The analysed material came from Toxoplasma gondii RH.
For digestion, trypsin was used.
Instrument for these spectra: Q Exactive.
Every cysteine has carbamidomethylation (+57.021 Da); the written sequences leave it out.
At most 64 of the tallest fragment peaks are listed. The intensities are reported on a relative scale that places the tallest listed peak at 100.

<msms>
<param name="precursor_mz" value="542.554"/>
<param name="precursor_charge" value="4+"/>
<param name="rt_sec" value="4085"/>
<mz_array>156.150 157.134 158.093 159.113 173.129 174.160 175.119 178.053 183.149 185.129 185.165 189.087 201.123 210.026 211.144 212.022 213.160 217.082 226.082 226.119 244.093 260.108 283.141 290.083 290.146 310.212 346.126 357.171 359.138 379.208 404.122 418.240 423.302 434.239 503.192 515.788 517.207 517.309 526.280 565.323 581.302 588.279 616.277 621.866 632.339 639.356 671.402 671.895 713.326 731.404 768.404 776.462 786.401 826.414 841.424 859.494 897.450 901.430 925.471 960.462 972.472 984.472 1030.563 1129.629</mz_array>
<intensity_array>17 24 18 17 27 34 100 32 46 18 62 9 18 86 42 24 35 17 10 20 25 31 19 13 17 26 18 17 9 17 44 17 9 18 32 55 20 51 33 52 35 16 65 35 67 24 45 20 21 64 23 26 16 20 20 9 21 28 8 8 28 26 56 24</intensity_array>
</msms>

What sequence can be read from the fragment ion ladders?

From precursor m/z 542.554 and charge 4+, the neutral mass comes to 2166.187 Da.

y ladder, read from the C-terminal end, beginning with water plus a proton (19.018):
y1 175.119: +156.101 = R
y2 290.146: +115.027 = D
y3 418.240: +128.094 = K
y4 517.309: +99.069 = V
y5 632.339: +115.030 = D
y6 731.404: +99.065 = V
y7 859.494: +128.090 = K
y9 1030.563: +171.069 = a gap that fits G + N (order open)
y10 1129.629: +99.066 = V
Mass difference, last y ion to MH+: 1037.57 = an unresolved gap

The b series goes from the N-terminus, and its starting value is a proton (1.007):
b2 260.108: +259.101 = a gap that fits C(+57.02) + V, or M + Q (order open)
b4 503.192: +243.084 = a gap that fits D + Q, or E + N, or G + W (order open)
b5 616.277: +113.085 = L/I
b6 713.326: +97.049 = P
b7 826.414: +113.088 = L/I
b8 925.471: +99.057 = V

From b 925.471, y 1129.629 and the neutral mass: 113.10 = L/I

Together the steps give [259.101 Da][243.084 Da]LPLVLV[171.069 Da]KVDVKDR, with each open stretch written as its mass. L = Leu or Ile.

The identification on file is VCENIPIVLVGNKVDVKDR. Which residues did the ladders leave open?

259.101 = VC[Carbamidomethyl] (calculated 259.099)
243.084 = EN (calculated 243.086)
171.069 = GN (calculated 171.064)
Total: 2166.183 Da calculated, 2166.187 Da from the precursor.

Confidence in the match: very strong
Peak labels: 175.119 is y1 | 290.146 is y2 | 418.240 is y3 | 517.309 is y4 | 632.339 is y5 | 731.404 is y6 | 859.494 is y7 | 1030.563 is y9 | 515.788 is y9(2+) | 1129.629 is y10 | 565.323 is y10(2+) | 621.866 is y11(2+) | 671.402 is y12(2+) | 776.462 is y14(2+) | 260.108 is b2 | 503.192 is b4 | 616.277 is b5 | 713.326 is b6 | 826.414 is b7 | 925.471 is b8 | 158.093 is y1-NH3 | 588.279 is a5 | 183.149 is internal-IP-CO | 185.165 is internal-IV-CO | 211.144 is internal-IP | 213.160 is internal-IV | 226.082 is internal-EN-H2O | 244.093 is internal-EN | 290.083 is internal-CE | 310.212 is internal-PIV | 404.122 is internal-CEN | 517.207 is internal-CENI